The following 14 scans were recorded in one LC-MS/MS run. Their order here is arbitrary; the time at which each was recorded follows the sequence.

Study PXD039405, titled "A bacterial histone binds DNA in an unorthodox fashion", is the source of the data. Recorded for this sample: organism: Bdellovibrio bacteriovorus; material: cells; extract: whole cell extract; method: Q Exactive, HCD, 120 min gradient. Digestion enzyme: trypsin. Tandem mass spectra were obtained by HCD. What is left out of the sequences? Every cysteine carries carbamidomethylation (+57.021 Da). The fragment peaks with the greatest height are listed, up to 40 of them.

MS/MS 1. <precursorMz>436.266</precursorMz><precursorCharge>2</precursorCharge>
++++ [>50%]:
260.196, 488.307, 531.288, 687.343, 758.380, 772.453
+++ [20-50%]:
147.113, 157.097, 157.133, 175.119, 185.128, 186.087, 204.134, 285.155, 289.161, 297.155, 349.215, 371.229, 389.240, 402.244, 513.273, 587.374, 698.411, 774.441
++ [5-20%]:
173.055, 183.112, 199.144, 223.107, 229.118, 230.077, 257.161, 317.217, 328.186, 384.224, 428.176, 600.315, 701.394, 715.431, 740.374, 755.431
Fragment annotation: 147.113 y1+ | 157.097 b2+ | 186.087 internal-GQ | 199.144 internal-VV | 229.118 internal-VE | 257.161 a3+ | 260.196 y2+ | 285.155 b3+ | 328.186 internal-VVE | 349.215 y6-H2O++ | 371.229 y3-H2O+ | 384.224 b4+ | 389.240 y3+ | 488.307 y4+ | 587.374 y5+ | 698.411 y6-NH3+ | 715.431 y6+ | 755.431 y7-NH3+ | 772.453 y7+
Proposed peptide: VGQVVELK
Confidence: very strong
Eluted at 60.0 min

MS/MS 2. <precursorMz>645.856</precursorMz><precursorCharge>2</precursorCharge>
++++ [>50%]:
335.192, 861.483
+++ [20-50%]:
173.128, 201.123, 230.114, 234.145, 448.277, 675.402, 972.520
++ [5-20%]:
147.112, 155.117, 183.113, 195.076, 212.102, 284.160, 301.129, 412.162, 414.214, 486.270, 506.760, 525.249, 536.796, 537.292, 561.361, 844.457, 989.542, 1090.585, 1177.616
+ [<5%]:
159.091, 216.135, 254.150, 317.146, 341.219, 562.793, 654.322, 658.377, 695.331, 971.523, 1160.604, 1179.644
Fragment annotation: 147.112 y1+ | 159.091 imm W | 173.128 a2+ | 183.113 b2-H2O+ | 201.123 b2+ | 212.102 internal-TQ-H2O | 216.135 y2-H2O+ | 230.114 internal-TQ | 234.145 y2+ | 284.160 b3-H2O+ | 301.129 internal-WN | 317.146 internal-STQ | 335.192 y3+ | 341.219 internal-NLL | 414.214 internal-WNL | 448.277 y4+ | 486.270 y8-H2O++ | 536.796 y9-H2O++ | 537.292 y9-H2O++ 13C | 561.361 y5+ | 658.377 y6-NH3+ | 675.402 y6+ | 844.457 y7-NH3+ | 861.483 y7+ | 971.523 y8-H2O+ | 972.520 y8-NH3+ | 989.542 y8+ | 1090.585 y9+ | 1160.604 y10-NH3+ | 1177.616 y10+
Proposed peptide: LSTQWNLLTSK
Confidence: very strong
Eluted at 107.4 min

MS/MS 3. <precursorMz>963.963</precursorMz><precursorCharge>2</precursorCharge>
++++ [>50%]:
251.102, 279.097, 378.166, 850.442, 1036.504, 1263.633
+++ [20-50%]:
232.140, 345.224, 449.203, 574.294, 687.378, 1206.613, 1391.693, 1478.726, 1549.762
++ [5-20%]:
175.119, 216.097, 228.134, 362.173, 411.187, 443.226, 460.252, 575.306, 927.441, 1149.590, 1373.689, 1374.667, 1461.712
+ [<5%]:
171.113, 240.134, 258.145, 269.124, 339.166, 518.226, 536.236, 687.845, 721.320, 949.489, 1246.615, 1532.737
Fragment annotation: 171.113 internal-VA | 175.119 y1+ | 216.097 internal-SQ | 228.134 internal-IN | 232.140 y2+ | 240.134 internal-VAS-H2O | 251.102 a2+ | 258.145 internal-VAS | 279.097 b2+ | 345.224 y3+ | 378.166 b3+ | 443.226 y4-NH3+ | 449.203 b4+ | 460.252 y4+ | 518.226 b5-H2O+ | 536.236 b5+ | 574.294 y5+ | 687.378 y6+ | 721.320 b7+ | 850.442 y7+ | 1036.504 y9+ | 1149.590 y10+ | 1206.613 y11+ | 1246.615 y12-NH3+ | 1263.633 y12+ | 1373.689 y13-H2O+ | 1374.667 y13-NH3+ | 1391.693 y13+ | 1478.726 y14+ | 1532.737 y15-NH3+ | 1549.762 y15+
Proposed peptide: DYVASQGGLADYINDIGR
Confidence: very strong
Eluted at 129.4 min

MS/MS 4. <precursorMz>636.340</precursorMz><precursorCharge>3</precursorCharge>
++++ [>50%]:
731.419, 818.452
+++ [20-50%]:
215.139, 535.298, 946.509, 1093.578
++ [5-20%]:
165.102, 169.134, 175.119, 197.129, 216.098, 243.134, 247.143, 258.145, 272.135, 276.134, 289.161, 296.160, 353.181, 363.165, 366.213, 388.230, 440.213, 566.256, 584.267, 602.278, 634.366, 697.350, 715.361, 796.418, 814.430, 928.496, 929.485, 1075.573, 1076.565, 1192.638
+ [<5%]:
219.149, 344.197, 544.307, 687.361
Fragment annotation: 169.134 internal-PV-CO | 175.119 y1+ | 197.129 internal-PV | 215.139 a2+ | 216.098 internal-QS | 219.149 internal-VF-CO | 243.134 b2+ | 247.143 internal-VF | 258.145 internal-SGL | 272.135 y2-NH3+ | 276.134 internal-FQ | 289.161 y2+ | 296.160 b3-H2O+ | 344.197 internal-PVF | 353.181 b4-H2O+ | 363.165 internal-FQS | 366.213 y6++ | 388.230 y3+ | 440.213 b5-H2O+ | 535.298 y4+ | 584.267 b7-H2O+ | 602.278 b7+ | 634.366 y5+ | 697.350 b8-H2O+ | 715.361 b8+ | 731.419 y6+ | 796.418 b9-H2O+ | 814.430 b9+ | 818.452 y7+ | 928.496 y8-H2O+ | 929.485 y8-NH3+ | 946.509 y8+ | 1075.573 y9-H2O+ | 1093.578 y9+ | 1192.638 y10+
Proposed peptide: ELAGSSGLVFQSPVFVNR
Confidence: very strong
Eluted at 125.9 min

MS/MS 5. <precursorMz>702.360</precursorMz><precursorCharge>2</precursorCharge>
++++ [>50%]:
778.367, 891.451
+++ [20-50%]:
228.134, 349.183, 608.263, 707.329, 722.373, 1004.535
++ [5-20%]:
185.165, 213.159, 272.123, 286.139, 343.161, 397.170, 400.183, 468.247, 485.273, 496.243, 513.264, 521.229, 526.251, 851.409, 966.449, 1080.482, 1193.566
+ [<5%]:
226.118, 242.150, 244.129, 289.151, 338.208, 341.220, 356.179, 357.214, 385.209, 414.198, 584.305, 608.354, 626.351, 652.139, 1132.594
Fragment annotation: 228.134 internal-VQ | 242.150 internal-QL | 244.129 a3+ | 272.123 b3+ | 341.220 internal-VQL | 343.161 internal-DVQ | 349.183 y3+ | 400.183 b4+ | 485.273 a5+ | 496.243 b5-NH3+ | 513.264 b5+ | 521.229 y5+ | 608.263 y6+ | 626.351 b6+ | 707.329 y7+ | 778.367 y8+ | 891.451 y9+ | 1004.535 y10+ | 1132.594 y11+
Proposed peptide: GDVQLIAVSGDSSR
Confidence: very strong
Eluted at 86.3 min

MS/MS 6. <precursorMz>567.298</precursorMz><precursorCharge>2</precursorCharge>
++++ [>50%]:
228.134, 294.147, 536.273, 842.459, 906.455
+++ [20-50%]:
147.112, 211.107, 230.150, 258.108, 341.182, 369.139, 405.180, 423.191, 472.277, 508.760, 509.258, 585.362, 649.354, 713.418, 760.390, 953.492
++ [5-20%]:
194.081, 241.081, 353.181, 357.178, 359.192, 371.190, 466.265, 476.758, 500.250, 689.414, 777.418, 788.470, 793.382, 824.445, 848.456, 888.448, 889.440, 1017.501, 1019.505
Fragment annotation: 147.112 y1+ | 211.107 b2-NH3+ | 228.134 b2+ | 230.150 y2-CH4SO+ | 258.108 internal-QE | 294.147 y2+ | 353.181 internal-EQL-H2O | 357.178 b3+ | 359.192 y3-CH4SO+ | 371.190 internal-EQL | 405.180 y3-H2O+ | 423.191 y3+ | 472.277 y4-CH4SO+ | 508.760 y8-H2O++ | 509.258 y8-NH3++ | 536.273 y4+ | 585.362 y5-CH4SO+ | 649.354 y5+ | 713.418 y6-CH4SO+ | 760.390 y6-NH3+ | 777.418 y6+ | 842.459 y7-CH4SO+ | 888.448 y7-H2O+ | 889.440 y7-NH3+ | 906.455 y7+ | 1017.501 y8-NH3+
Proposed peptide: VQEQLLEM(ox)K
Confidence: very strong
Eluted at 60.3 min

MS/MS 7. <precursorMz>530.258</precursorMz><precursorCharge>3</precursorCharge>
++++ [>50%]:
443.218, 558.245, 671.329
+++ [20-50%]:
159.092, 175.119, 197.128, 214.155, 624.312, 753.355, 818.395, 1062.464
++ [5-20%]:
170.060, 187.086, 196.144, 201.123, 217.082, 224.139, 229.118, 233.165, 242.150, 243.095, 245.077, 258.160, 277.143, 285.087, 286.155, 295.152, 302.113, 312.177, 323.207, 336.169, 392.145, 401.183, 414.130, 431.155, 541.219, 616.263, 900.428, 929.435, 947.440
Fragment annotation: 159.092 imm W | 175.119 y1+ | 201.123 internal-ID-CO | 214.155 a2+ | 217.082 internal-DE-CO | 224.139 b2-H2O+ | 229.118 internal-ID | 242.150 b2+ | 245.077 internal-DE | 258.160 internal-VW-CO | 286.155 internal-VW | 295.152 y2-NH3+ | 302.113 internal-WD | 312.177 y2+ | 323.207 b3-H2O+ | 336.169 y5++ | 392.145 internal-DEF | 401.183 internal-VWD | 431.155 internal-WDE | 443.218 y3+ | 541.219 y4-NH3+ | 558.245 y4+ | 616.263 y9-NH3++ | 624.312 b5-H2O+ | 671.329 y5+ | 753.355 b6-H2O+ | 818.395 y6+ | 900.428 b7-H2O+ | 929.435 y7-H2O+ | 947.440 y7+ | 1062.464 y8+
Proposed peptide: QIVWDEFIDMHR
Confidence: very strong
Eluted at 122.8 min

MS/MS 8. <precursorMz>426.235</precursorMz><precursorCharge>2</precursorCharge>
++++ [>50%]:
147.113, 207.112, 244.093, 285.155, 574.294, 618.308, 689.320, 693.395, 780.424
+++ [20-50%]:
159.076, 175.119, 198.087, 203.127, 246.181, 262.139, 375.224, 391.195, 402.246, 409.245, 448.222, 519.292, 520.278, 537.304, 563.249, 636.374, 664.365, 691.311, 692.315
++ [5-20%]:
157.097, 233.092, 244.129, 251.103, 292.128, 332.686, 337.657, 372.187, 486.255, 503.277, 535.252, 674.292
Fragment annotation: 147.113 y1+ | 159.076 b2+ | 198.087 b3-H2O+ | 244.129 internal-SGV | 246.181 y2+ | 285.155 internal-GVQ | 372.187 internal-SGVQ | 391.195 internal-VQY | 409.245 y3+ | 448.222 internal-GVQY | 519.292 y4-H2O+ | 520.278 y4-NH3+ | 537.304 y4+ | 636.374 y5+ | 693.395 y6+ | 780.424 y7+
Proposed peptide: ASGVQYVK
Confidence: very strong
Eluted at 43.5 min

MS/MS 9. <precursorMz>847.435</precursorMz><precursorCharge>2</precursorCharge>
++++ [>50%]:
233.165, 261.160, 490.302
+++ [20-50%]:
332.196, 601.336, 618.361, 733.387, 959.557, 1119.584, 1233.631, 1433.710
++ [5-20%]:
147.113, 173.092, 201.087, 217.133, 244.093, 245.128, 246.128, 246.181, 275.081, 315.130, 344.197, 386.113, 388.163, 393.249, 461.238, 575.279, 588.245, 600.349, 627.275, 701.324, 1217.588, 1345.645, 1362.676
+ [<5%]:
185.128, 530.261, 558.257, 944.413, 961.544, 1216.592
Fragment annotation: 147.113 y1+ | 173.092 internal-AE-CO | 185.128 internal-LA | 201.087 internal-AE | 217.133 internal-PF-CO | 233.165 a2+ | 244.093 internal-EN | 245.128 internal-PF | 246.181 y2+ | 261.160 b2+ | 275.081 internal-NC | 315.130 internal-AEN | 332.196 b3+ | 344.197 internal-PFV | 388.163 internal-NCL | 393.249 y3+ | 461.238 b4+ | 490.302 y4+ | 558.257 b5-NH3+ | 575.279 b5+ | 601.336 y5-NH3+ | 618.361 y5+ | 733.387 y6+ | 959.557 y8+ | 1119.584 y9+ | 1216.592 y10-NH3+ | 1217.588 y10-NH3+ 13C | 1233.631 y10+ | 1345.645 y11-NH3+ | 1362.676 y11+ | 1433.710 y12+
Proposed peptide: FLAENCLLDQPFVK
Confidence: very strong
Eluted at 124.6 min

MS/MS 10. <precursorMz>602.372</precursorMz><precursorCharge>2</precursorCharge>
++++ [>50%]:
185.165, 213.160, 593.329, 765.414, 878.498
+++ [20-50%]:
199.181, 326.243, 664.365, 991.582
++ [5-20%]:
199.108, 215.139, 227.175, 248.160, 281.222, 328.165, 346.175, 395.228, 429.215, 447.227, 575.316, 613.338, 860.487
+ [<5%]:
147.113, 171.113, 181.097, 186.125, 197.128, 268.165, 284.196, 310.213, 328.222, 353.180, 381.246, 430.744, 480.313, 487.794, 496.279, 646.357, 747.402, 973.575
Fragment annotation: 147.113 y1+ | 171.113 internal-PT-CO | 181.097 internal-PT-H2O | 185.165 a2+ | 197.128 internal-LT-H2O | 199.108 internal-PT | 199.181 internal-LI-CO | 213.160 b2+ | 215.139 internal-LT | 227.175 internal-LI | 248.160 y2+ | 310.213 internal-ILT-H2O | 326.243 b3+ | 328.165 internal-PTF-H2O | 328.222 internal-ILT | 346.175 internal-PTF | 395.228 y3+ | 430.744 y8-H2O++ | 447.227 internal-PTFT | 496.279 y4+ | 575.316 y5-H2O+ | 593.329 y5+ | 646.357 y6-H2O+ | 664.365 y6+ | 747.402 y7-H2O+ | 765.414 y7+ | 860.487 y8-H2O+ | 878.498 y8+ | 973.575 y9-H2O+ | 991.582 y9+
Proposed peptide: VLILTAPTFTK
Confidence: very strong
Eluted at 114.7 min

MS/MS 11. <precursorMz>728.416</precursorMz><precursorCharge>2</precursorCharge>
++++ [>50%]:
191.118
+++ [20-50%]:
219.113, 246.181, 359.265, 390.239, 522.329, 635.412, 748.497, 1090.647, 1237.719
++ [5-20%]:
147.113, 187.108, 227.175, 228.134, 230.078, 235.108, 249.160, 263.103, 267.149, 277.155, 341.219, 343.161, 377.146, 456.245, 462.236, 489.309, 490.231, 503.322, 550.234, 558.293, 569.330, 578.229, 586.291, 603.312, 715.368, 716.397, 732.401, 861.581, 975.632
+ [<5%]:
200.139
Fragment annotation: 147.113 y1+ | 191.118 a2+ | 200.139 internal-NL-CO | 219.113 b2+ | 227.175 internal-LL | 228.134 internal-NL | 230.078 internal-DN | 235.108 internal-FD-CO | 246.181 y2+ | 249.160 internal-IY-CO | 263.103 internal-FD | 277.155 internal-IY | 341.219 internal-NLL | 343.161 internal-DNL | 359.265 y3+ | 377.146 internal-FDN | 390.239 internal-LIY | 456.245 internal-DNLL | 489.309 internal-IYLV | 490.231 internal-FDNL | 503.322 internal-LLIY | 522.329 y4+ | 578.229 b5-NH3+ | 635.412 y5+ | 748.497 y6+ | 861.581 y7+ | 975.632 y8+ | 1090.647 y9+ | 1237.719 y10+
Proposed peptide: AFFDNLLIYLVK
Confidence: very strong
Eluted at 144.1 min

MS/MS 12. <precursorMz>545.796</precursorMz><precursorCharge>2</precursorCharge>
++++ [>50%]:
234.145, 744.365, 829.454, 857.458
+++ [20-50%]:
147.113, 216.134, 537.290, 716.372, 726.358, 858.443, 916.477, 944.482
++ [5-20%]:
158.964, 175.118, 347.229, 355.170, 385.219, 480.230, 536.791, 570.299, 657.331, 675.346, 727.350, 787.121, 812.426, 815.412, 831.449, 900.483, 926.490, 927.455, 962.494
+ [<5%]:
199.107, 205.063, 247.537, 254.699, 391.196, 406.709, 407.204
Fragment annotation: 147.113 y1+ | 216.134 y2-H2O+ | 234.145 y2+ | 347.229 y3+ | 385.219 b3+ | 536.791 p-H2O++ | 537.290 p-NH3++ | 570.299 b5+ | 657.331 b6+ | 716.372 a7+ | 726.358 b7-H2O+ | 744.365 b7+ | 829.454 a8+ | 857.458 b8+ | 916.477 y9-H2O+ | 927.455 b9-NH3+ | 944.482 b9+
Proposed peptide: RVEQGSSISK
Confidence: very strong
Eluted at 28.6 min

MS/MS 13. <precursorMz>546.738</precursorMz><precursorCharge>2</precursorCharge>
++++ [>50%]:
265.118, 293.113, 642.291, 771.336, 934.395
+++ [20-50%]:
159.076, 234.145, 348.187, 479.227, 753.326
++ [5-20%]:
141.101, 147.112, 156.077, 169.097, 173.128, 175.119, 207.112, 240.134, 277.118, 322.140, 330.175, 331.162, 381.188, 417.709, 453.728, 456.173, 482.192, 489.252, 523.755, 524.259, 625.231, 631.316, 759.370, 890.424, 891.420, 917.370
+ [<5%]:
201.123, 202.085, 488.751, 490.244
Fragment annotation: 147.112 y1+ | 159.076 b2+ | 234.145 y2+ | 265.118 internal-YE-CO | 293.113 internal-YE | 322.140 b3+ | 330.175 y3-H2O+ | 331.162 y3-NH3+ | 348.187 y3+ | 456.173 internal-YEY | 479.227 y4+ | 642.291 y5+ | 753.326 y6-H2O+ | 771.336 y6+ | 917.370 y7-NH3+ | 934.395 y7+
Proposed peptide: SAYEYMNSK
Confidence: very strong
Eluted at 54.2 min

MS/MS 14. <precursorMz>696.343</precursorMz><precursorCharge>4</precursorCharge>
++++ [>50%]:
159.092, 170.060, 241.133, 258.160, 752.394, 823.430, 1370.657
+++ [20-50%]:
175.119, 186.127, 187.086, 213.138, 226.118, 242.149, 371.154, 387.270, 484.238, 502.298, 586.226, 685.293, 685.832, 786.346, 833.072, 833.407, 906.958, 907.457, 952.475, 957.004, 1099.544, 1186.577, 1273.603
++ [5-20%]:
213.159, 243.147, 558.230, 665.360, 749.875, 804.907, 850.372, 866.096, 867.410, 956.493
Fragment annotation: 159.092 imm W | 175.119 y1+ | 213.159 internal-LV | 243.147 internal-NK | 258.160 a2+ | 387.270 y3+ | 502.298 y4+ | 665.360 y5+ | 685.832 y12++ | 749.875 y13++ | 752.394 y6+ | 823.430 y7+ | 833.072 y22+++ | 833.407 b15-H2O++ | 866.096 y23+++ | 906.958 y16++ | 907.457 y16++ 13C | 952.475 y8+ | 956.493 y17++ | 1099.544 y9+ | 1186.577 y10+ | 1273.603 y11+ | 1370.657 y12+
Proposed peptide: WVGDEFHVTVNKPSSFEASYDLVR
Confidence: very strong
Eluted at 117.1 min